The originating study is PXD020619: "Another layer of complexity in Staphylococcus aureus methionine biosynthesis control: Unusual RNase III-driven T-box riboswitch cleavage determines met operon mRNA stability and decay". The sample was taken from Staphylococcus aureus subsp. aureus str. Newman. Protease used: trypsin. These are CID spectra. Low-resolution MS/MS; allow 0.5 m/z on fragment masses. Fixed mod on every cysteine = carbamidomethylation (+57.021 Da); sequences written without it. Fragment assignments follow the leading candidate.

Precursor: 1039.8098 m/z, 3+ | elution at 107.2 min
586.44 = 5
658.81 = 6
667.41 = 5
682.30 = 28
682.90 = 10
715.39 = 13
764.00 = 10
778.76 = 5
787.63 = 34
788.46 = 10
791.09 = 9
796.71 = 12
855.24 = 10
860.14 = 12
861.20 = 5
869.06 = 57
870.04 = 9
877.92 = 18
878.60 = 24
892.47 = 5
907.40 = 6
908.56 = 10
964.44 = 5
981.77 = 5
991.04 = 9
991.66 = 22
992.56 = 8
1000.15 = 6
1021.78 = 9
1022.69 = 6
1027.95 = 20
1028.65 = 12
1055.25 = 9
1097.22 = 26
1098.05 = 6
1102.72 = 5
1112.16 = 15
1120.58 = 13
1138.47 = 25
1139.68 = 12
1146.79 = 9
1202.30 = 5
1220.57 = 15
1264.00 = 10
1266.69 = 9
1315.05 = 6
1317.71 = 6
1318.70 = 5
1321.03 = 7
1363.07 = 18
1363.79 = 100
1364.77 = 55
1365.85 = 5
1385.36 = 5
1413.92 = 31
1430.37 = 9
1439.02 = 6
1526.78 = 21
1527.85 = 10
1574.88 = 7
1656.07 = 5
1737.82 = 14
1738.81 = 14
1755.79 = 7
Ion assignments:
- 586.44: y5
- 682.30: y11²⁺
- 715.39: y6
- 764.00: y12²⁺
- 787.63: b14-H2O²⁺
- 796.71: b14²⁺
- 869.06: b15-H2O²⁺
- 877.92: b15²⁺
- 878.60: y7
- 892.47: y14²⁺
- 907.40: b8-H2O
- 908.56: b8-NH3
- 964.44: b9-H2O
- 991.66: y8
- 992.56: y8+i
- 1000.15: y16²⁺
- 1055.25: b18-H2O²⁺
- 1097.22: y18²⁺
- 1120.58: b19²⁺ or y9-H2O
- 1138.47: y9
- 1146.79: y19²⁺
- 1202.30: b20²⁺
- 1220.57: y20²⁺
- 1264.00: y21²⁺
- 1266.69: y10 or b21²⁺
- 1317.71: b12-NH3
- 1318.70: b12-NH3+i
- 1321.03: y22²⁺
- 1363.79: y11
- 1364.77: y11+i
- 1385.36: y23²⁺
- 1413.92: y24²⁺
- 1439.02: b24²⁺
- 1526.78: y12
- 1527.85: y12+i
- 1656.07: y13
Leading candidate: QYGENSFVGHSQQEYPQFLYENVMSK[+8.0142] - confident, 99%
Modifications: a heavy SILAC label on K26
Elemental formula: C133[13C]6H197N33[15N]2O45S
Monoisotopic mass: 3116.4065 Da
Mass error: +0.3 ppm
Share of listed intensity explained: 71%
Bond coverage: 18 of 25
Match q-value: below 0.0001
Source protein: Penicillin binding protein 2 (pbpB, A0A0H3KCS5)
Residues: 629-654
Taxon: Staphylococcus aureus
Observed mass: 3116.408 Da
Order not fixed by the main ion series: Q1-Y2, G9-H10, S11-Q12, P16-Q17, N22-M24, S25-K26